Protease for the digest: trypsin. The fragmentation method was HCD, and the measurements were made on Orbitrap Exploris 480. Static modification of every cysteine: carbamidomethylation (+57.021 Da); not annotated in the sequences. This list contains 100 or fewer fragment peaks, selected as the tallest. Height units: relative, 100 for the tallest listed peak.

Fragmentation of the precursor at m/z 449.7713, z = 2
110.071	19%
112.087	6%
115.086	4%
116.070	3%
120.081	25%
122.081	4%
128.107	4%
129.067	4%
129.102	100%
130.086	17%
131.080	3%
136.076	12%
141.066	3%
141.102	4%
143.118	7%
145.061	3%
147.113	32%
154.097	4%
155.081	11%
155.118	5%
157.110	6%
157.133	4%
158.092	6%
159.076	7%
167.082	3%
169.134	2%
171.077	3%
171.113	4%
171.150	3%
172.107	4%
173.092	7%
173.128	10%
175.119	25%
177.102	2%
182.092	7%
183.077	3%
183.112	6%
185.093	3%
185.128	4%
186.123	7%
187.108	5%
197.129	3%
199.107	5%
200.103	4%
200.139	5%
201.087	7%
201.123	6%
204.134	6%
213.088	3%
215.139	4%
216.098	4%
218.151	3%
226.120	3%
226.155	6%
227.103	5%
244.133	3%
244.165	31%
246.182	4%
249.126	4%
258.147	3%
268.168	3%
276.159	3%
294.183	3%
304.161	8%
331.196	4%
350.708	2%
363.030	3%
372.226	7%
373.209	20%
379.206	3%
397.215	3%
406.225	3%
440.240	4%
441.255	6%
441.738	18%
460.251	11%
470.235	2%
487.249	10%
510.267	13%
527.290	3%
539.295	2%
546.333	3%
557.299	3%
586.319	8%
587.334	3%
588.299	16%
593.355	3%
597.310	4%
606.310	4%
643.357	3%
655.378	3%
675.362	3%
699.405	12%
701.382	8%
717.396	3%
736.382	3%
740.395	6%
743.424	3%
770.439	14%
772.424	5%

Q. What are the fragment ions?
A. 147.11 [y1] | 244.17 [y2] | 372.23 [y4] | 487.25 [y5] | 586.32 [y6] | 699.41 [y7] | 770.44 [y8] | 200.14 [b2] | 655.38 [b7] | 129.10 [y1-H2O] | 130.09 [y1-NH3] | 226.16 [y2-H2O] | 183.11 [b2-NH3] | 441.26 [precursor-NH3 2+] | 226.12 [internal GAP]

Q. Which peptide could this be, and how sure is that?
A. {"KAIVDGAPK": 0.85, "KALEVNPK": 0.15}
More than one sequence is compatible with the scan.

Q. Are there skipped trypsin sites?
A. After K1; 1 in total.

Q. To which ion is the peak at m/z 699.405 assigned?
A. You are looking at y7 at m/z 699.405, which corresponds to the last 7 residues (IVDGAPK), charge 1+.

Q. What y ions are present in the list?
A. y1, y2, y4, y5, y6, y7 and y8.